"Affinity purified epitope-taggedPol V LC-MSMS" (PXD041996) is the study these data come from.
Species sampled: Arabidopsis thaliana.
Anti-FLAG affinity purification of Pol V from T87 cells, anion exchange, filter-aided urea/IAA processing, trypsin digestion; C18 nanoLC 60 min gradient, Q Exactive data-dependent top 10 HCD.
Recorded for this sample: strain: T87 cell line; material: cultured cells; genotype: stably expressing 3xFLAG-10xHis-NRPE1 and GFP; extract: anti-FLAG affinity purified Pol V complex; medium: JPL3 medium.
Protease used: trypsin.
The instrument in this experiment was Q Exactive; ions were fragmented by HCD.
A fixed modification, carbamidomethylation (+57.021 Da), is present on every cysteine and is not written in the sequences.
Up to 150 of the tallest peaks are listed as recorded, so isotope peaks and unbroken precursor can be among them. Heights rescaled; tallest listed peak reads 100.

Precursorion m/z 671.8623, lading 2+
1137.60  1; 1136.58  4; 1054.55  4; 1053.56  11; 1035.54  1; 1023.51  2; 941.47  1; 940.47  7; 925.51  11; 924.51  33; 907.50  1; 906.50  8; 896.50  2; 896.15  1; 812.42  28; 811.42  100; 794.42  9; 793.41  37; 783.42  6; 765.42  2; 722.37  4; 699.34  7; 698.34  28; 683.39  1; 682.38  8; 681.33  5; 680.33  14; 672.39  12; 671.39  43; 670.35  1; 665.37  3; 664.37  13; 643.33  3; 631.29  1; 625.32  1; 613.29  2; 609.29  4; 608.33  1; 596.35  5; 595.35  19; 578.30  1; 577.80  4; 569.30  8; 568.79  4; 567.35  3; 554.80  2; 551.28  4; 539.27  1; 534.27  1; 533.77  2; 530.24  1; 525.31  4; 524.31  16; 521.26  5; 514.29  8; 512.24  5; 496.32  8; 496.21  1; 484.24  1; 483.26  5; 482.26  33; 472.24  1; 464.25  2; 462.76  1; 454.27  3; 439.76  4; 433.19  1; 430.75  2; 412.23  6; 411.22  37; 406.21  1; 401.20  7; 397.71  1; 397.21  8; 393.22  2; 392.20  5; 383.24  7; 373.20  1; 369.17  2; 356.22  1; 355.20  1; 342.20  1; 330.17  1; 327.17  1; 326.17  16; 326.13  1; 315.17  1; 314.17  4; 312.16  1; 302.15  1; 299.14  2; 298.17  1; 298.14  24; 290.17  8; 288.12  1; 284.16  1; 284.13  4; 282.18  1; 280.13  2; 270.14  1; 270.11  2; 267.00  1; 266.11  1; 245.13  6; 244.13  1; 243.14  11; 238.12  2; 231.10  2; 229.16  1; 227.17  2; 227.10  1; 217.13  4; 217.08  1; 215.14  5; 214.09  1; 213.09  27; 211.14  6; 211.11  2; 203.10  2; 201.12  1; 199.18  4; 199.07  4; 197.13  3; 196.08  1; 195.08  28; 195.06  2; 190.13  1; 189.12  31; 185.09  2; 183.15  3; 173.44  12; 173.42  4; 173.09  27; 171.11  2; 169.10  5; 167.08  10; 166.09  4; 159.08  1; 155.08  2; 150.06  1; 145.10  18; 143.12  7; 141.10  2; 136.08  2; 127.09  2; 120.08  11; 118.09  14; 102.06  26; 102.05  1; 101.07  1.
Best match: IPAEIASEIETAV 0.98
Chemical formula: C59H99N13O22; Error: +5.4 ppm; Observed mass: 1341.710 Da; Specificity: one end was not made by the enzyme; Residues the ladder does not order: I1-P2
Ions assigned:
102.06 → imm(E)
118.09 → y1
141.10 → internal PA-CO
145.10 → internal TA-CO
155.08 → internal TA-H2O
159.08 → internal AS
169.10 → internal PA
171.11 → y2-H2O
173.09 → internal TA
183.15 → a2
189.12 → y2
190.13 → y2 13C
199.07 → internal SE-H2O
203.10 → internal ET-CO
211.14 → b2
213.09 → internal ET-H2O
214.09 → internal ET-H2O 13C
215.14 → internal EI-CO
217.08 → internal SE
231.10 → internal ET
243.14 → internal EI
270.11 → internal ASE-H2O
280.13 → internal PAE-H2O
282.18 → b3
288.12 → internal ASE
290.17 → y3
298.14 → internal PAE
299.14 → internal PAE 13C
312.16 → internal SEI-H2O
314.17 → internal AEI
330.17 → internal SEI
393.22 → b4-H2O
401.20 → y4-H2O
411.22 → b4
412.23 → b4 13C
482.26 → internal PAEIA
483.26 → internal PAEIA 13C
496.32 → a5
514.29 → y5-H2O
524.31 → b5
525.31 → b5 13C
567.35 → a6
569.30 → internal PAEIAS
595.35 → b6
596.35 → b6 13C
643.33 → y6-H2O
664.37 → b7-H2O
665.37 → b7-H2O 13C
682.38 → b7
793.41 → b8-H2O
794.42 → b8-H2O 13C
811.42 → b8
812.42 → b8 13C
906.50 → b9-H2O
907.50 → b9-H2O 13C
924.51 → b9
925.51 → b9 13C
1035.54 → b10-H2O
1053.56 → b10
1054.55 → b10 13C
1136.58 → b11-H2O